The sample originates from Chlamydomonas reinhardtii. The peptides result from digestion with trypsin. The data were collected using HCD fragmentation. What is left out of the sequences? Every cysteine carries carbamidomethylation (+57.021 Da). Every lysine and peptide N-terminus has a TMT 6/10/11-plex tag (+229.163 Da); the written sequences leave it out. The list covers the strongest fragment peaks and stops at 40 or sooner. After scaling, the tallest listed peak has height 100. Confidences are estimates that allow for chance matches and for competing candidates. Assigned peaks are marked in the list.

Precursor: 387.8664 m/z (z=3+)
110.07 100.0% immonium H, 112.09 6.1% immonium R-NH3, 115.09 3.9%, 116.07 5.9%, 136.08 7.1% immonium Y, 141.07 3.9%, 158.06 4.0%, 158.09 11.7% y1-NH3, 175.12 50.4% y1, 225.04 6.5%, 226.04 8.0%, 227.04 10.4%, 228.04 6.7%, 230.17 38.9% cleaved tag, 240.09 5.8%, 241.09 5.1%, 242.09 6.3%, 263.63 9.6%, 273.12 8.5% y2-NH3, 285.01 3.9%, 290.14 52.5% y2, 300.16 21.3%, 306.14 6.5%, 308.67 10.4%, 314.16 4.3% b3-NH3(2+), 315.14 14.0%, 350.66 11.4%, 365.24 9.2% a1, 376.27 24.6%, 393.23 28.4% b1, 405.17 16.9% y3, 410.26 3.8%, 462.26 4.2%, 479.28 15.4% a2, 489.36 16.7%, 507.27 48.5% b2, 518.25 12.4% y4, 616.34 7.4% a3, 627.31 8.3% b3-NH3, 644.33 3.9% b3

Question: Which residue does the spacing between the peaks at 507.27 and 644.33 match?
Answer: The interval measures 137.06 and matches histidine (H), residue mass 137.06.

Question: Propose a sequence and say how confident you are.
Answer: YNHLDDR, confident, 99%